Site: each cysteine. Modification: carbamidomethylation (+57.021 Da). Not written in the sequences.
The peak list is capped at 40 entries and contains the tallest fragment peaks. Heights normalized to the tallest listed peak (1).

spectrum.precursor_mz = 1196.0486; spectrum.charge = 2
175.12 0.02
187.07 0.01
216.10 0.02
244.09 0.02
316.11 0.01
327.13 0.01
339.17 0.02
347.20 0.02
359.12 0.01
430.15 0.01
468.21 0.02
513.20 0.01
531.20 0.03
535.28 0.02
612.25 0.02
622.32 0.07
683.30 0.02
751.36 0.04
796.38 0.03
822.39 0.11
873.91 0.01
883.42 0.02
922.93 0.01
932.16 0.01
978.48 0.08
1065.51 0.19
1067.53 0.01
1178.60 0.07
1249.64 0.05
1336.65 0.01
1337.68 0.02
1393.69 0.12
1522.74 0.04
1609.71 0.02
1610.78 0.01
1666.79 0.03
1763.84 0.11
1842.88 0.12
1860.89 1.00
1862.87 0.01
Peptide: ADENTPPGSEGSAISGVAESSTATR - 99%
Elemental formula: C95H155N29O43 | Error: -0.3 ppm | Backbone bonds with an ion: 19 of 24 | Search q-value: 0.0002 | Order not fixed by the main ion series: A1-D2, G8-S9, G16-V17, S21-T22, A23-T24
Peaks accounted for:
- y(20), 1860.89
- y(11), 1065.51
- y(20)-H2O, 1842.88
- y(15), 1393.69
- y(8), 822.39
- y(19), 1763.84
- y(10), 978.48
- y(6), 622.32
- y(12), 1178.60
- y(13), 1249.64
- y(7), 751.36
- y(16), 1522.74
- y(18), 1666.79
- b(5), 531.20
- y(17)-H2O++, 796.38
- internal-PPGSE, 468.21
- internal-NT, 216.10
- internal-PPGS, 339.17
- y(1), 175.12
- y(3), 347.20
- y(5), 535.28
- internal-EN, 244.09
- b(2), 187.07
- b(3), 316.11
- y(14), 1336.65
- b(5)-H2O, 513.20
- y(19)-NH3++, 873.91
- b(4), 430.15
- internal-DEN, 359.12

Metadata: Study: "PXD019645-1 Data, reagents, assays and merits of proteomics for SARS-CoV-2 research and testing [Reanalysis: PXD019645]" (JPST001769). The protease here was trypsin. For these measurements the instrument was Orbitrap Fusion Lumos.